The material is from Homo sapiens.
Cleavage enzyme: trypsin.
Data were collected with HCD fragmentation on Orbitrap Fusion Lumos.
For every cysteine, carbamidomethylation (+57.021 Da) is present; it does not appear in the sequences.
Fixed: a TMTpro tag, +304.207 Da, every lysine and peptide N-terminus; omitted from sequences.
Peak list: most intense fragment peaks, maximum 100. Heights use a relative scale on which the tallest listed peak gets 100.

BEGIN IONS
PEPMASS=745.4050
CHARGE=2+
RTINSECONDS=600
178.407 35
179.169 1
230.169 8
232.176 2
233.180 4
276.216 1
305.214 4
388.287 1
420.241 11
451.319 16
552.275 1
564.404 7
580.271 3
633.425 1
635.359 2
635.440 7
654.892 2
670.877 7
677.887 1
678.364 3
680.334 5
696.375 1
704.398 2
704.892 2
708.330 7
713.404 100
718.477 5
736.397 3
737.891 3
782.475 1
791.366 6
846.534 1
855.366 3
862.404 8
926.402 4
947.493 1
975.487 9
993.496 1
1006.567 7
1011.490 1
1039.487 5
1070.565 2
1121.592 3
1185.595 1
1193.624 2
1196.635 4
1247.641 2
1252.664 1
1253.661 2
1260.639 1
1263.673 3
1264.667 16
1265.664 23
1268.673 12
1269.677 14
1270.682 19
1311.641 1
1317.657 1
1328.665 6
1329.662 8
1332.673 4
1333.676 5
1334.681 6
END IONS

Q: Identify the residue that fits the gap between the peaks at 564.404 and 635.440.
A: For a gap of 71.036, the match is alanine (A), with residue mass 71.037.

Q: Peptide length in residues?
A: The peptide has 7 residues.

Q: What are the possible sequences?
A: DCQM(ox)ALK (confidence 99%)

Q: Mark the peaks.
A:
| m/z | ion |
|---|---|
| 305.214 | tag ion |
| 420.241 | b1 |
| 451.319 | y1 |
| 552.275 | a2 |
| 564.404 | y2 |
| 580.271 | b2 |
| 635.440 | y3 |
| 680.334 | a3 |
| 708.330 | b3 |
| 713.404 | p-CH4SO++ |
| 718.477 | y4-CH4SO |
| 736.397 | p-H2O++ |
| 782.475 | y4 |
| 791.366 | b4-CH4SO |
| 846.534 | y5-CH4SO |
| 855.366 | b4 |
| 862.404 | b5-CH4SO |
| 926.402 | b5 |
| 975.487 | b6-CH4SO |
| 1006.567 | y6-CH4SO |
| 1011.490 | a6 |
| 1039.487 | b6 |
| 1070.565 | y6 |

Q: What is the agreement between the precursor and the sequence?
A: The m/z calculates to 745.4036, so the error is +1.9 ppm.

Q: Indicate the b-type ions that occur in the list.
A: b1, b2, b3, b4, b5 and b6.

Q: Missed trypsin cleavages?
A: None present.

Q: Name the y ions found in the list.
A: y1, y2, y3, y4 and y6.